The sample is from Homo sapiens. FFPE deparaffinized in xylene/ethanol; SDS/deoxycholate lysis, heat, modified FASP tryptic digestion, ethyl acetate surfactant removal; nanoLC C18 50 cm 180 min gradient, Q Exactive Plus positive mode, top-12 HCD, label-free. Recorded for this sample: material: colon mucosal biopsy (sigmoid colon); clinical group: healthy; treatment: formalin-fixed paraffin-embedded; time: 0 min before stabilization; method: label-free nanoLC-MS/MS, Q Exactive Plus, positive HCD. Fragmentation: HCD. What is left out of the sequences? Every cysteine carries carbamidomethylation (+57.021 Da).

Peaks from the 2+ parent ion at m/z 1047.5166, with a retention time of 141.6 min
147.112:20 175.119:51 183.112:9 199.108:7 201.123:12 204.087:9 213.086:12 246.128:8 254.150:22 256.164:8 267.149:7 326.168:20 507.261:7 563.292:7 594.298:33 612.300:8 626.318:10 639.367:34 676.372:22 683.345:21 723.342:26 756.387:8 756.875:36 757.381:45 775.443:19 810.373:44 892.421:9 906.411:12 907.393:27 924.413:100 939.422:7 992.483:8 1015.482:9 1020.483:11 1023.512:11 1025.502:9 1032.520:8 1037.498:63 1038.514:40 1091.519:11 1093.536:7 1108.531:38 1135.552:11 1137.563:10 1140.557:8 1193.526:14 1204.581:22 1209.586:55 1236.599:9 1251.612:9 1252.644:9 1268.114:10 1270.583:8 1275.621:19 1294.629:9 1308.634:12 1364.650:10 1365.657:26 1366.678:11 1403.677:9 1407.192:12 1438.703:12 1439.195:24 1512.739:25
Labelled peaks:
mz,ion
175.12,y1
507.26,y4
594.30,y5
723.34,y6
810.37,y7
924.41,y8
1037.50,y9
1108.53,y10
1209.59,y11
1308.63,y12
906.41,y8-18
907.39,y8-17
1020.48,y9-17
1091.52,y10-17
1038.51,prec-18^2+
183.11,LS-18 internal
201.12,LS internal
Plausible peptides: {"PMSQLSAAVTALNSESNFAR": "almost certain"}
Molecular formula: C88H144N26O31S
Theoretical neutral mass: 2093.0212 Da
Precursor error: -1.2 ppm
Species: Homo sapiens
Precursor neutral mass: 2093.019 Da